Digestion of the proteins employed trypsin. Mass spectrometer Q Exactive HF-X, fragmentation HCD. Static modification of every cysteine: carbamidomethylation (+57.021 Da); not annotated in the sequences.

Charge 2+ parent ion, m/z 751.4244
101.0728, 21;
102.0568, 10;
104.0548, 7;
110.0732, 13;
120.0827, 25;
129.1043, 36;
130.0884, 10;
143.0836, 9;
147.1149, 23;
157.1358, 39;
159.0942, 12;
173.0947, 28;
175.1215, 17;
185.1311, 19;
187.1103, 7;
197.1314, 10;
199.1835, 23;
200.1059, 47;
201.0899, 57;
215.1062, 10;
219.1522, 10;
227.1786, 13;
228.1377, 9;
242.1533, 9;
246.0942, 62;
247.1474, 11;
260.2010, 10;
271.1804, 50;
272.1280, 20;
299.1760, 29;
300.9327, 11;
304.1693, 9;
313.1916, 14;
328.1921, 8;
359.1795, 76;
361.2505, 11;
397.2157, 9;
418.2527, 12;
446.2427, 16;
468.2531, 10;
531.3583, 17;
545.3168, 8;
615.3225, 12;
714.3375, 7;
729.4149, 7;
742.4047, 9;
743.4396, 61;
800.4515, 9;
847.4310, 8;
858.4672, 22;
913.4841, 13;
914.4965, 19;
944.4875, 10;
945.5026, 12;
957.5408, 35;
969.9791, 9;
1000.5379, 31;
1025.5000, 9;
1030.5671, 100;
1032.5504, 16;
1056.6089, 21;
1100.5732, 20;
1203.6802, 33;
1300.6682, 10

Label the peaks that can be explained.
147.11 y1 +K; 260.20 y2 +I; 361.25 y3 +T; 531.36 y5 +GI; 743.44 y7 +PN[+0.9840]; 858.47 y8 +D; 957.54 y9 +V; 1056.61 y10 +V; 1203.68 y11 +F; 143.08 b2 +AA; 200.11 b3 +G; 299.18 b4 +V; 446.24 b5 +F; 545.32 b6 +V; 129.10 y1-H2O; 130.09 y1-NH3; 271.18 a4; 418.25 a5; 228.14 AGV internal; 304.17 GVF internal; 120.08 imm. F

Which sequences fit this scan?
AAGVFVVDPN[+0.9840]GITIK (prob. 98%)

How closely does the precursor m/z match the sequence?
+10.3 ppm, based on a calculated m/z of 751.4167.